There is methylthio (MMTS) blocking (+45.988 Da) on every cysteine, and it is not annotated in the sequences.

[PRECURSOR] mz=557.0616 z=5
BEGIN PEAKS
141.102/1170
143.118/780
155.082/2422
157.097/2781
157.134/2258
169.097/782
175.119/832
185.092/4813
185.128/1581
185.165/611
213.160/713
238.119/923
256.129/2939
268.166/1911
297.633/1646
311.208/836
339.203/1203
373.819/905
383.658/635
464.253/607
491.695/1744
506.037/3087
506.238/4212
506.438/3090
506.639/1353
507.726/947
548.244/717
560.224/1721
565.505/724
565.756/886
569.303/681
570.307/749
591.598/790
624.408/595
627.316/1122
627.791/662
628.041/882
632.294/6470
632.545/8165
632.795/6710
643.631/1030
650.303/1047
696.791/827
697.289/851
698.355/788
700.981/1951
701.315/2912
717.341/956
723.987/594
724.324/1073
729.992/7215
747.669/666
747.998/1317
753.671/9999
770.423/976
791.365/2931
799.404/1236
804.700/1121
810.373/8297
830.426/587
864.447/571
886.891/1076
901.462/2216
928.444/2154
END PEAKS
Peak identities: 141.102: internal PA-CO, 155.082: internal PG, 157.097: a2, 157.134: internal LA-CO, 169.097: internal PA, 175.119: y1, 185.092: b2, 185.128: internal LA, 238.119: b3-H2O, 256.129: b3, 268.166: internal PGL, 297.633: y4(2+), 339.203: internal APGL, 373.819: y9(3+), 383.658: y6(2+), 491.695: y8(2+), 506.037: y24(5+), 506.238: y24(5+)+i, 506.438: y24(5+)+2i, 506.639: y24(5+)+3i, 560.224: y9(2+), 591.598: y16(3+), 643.631: y17(3+), 696.791: y12(2+), 697.289: y12(2+)+i, 700.981: y19(3+), 701.315: y19(3+)+i, 729.992: y20(3+), 753.671: y21(3+), 791.365: y22(3+), 810.373: y23(3+), 886.891: y16(2+)
Match: SPAPGLASGDRPPSVSSVHSEGDCNRR - 99%
Mods: only the fixed ones; Elemental formula: C111H181N39O41S2; Monoisotopic mass: 2780.2719 Da; Backbone bonds with an ion: 15 of 26; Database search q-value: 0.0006; Protein: Nuclear receptor corepressor 2 (Ncor2, Q9WU42); Residues: 2371-2397; Measured neutral mass: 2780.272 Da

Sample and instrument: Species: Mus musculus. Conditions of this sample: strain: TSGFP trophoblast stem cell line; material: trophoblast stem cells; genotype: Tbl1x-3xFlag overexpression; treatment: PD0325901; dose: 3 µM; extract: anti-FLAG co-immunoprecipitation of nuclear extract, on-bead digest; method: Orbitrap Fusion Lumos. enzyme=trypsin. MS2 fragmentation method: HCD.